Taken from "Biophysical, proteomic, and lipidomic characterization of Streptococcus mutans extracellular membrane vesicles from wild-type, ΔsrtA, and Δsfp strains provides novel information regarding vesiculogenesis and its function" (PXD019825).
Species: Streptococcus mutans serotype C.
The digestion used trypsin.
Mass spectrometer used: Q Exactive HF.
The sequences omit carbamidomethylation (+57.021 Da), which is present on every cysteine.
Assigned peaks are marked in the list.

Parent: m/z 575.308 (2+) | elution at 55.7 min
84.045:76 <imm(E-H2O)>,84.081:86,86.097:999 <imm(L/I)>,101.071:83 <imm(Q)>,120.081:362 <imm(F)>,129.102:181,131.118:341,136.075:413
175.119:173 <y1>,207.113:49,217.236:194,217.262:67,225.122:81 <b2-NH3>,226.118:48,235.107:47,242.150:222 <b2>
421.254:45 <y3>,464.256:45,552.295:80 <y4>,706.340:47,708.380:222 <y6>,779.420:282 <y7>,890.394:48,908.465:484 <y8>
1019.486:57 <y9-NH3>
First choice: LQEAGVMFVR
Chance of being right: 99%
Modified residues: none; Monoisotopic mass: 1148.6012 Da; Intensity explained: 67%; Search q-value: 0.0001; From protein: asparaginase (IGS65_009295, A0AAX1K279)